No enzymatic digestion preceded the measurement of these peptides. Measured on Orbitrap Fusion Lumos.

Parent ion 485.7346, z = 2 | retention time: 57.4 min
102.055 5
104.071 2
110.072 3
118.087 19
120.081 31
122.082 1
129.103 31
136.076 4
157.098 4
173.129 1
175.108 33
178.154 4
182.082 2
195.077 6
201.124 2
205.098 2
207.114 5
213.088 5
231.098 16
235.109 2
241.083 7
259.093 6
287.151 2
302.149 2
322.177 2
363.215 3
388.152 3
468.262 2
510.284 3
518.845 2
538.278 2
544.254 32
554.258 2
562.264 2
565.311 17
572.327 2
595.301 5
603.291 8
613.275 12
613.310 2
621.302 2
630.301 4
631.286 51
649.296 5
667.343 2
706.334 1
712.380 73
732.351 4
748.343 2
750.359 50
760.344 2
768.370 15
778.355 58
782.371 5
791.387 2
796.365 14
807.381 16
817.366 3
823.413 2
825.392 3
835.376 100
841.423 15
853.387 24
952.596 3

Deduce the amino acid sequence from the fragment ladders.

A neutral mass of 969.455 Da follows from the precursor at m/z 485.7346 with charge 2+.

The y series goes from the C-terminus, and its starting value is water plus a proton (19.018):
y1 118.087: +99.069 = V
y2 175.108: +57.021 = G
y3 322.177: +147.069 = F
y5 565.311: +243.134 = a gap that could be D + K, or R + S
y6 712.380: +147.069 = F
y7 841.423: +129.043 = E
Between the last y ion and the whole peptide (MH+): 129.04 = E

From a start of one proton (1.007), the b ions read from the N-terminal end:
b2 259.093: +258.086 = a gap consistent with E + E
b4 562.264: +303.171 = a gap that could be F + R
b5 649.296: +87.032 = S
b6 796.365: +147.069 = F
b7 853.387: +57.022 = G
Step from the last b ion to MH+ less water: 99.06 = V

Given the precursor mass, the b ion at 562.264 and the y ion at 565.311 break bonds that are 156.11 apart: R

For the matched peptide, EEFRSFGV, the calculated mass is 969.456 Da.

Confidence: secure, 99%
Peaks accounted for: 102.055 a1, 118.087 y1, 120.081 immonium F, 157.098 y2-H2O, 175.108 y2, 205.098 internal FG, 207.114 internal SF-CO, 231.098 a2, 235.109 internal SF, 241.083 b2-H2O, 259.093 b2, 322.177 y3, 388.152 b3-H2O, 538.278 internal FRSF, 544.254 b4-H2O, 562.264 b4, 565.311 y5, 621.302 a5, 631.286 b5-H2O, 649.296 b5, 712.380 y6, 768.370 a6, 778.355 b6-H2O, 796.365 b6, 823.413 y7-H2O, 825.392 a7, 835.376 b7-H2O, 841.423 y7, 853.387 b7